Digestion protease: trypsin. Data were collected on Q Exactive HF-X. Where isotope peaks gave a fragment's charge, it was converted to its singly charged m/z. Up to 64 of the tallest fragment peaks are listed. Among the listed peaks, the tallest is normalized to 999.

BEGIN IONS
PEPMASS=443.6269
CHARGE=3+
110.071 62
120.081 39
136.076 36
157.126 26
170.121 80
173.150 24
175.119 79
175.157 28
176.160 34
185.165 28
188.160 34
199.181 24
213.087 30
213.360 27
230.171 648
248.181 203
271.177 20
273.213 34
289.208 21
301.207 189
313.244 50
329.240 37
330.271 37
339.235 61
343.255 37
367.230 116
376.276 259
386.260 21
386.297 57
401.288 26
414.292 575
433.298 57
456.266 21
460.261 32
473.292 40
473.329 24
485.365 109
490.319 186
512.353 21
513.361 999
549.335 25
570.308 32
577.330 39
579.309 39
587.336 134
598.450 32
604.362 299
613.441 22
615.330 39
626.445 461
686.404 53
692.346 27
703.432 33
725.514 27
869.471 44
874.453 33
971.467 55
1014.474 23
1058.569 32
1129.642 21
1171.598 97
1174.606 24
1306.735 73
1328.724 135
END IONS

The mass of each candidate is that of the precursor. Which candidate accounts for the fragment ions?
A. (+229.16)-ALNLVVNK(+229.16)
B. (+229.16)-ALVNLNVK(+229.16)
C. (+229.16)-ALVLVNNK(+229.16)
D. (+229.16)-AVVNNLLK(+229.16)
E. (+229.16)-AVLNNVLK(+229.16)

Answer: C ((+229.16)-ALVLVNNK(+229.16)).

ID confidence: confident
Annotated peaks: 230.171 tag ion, 273.213 a1, 301.207 b1, 376.276 y1, 386.297 a2, 414.292 b2, 473.292 y2-NH3, 485.365 a3, 490.319 y2, 513.361 b3, 587.336 y3-NH3, 598.450 a4, 604.362 y3, 626.445 b4, 686.404 y4-NH3, 703.432 y4, 725.514 b5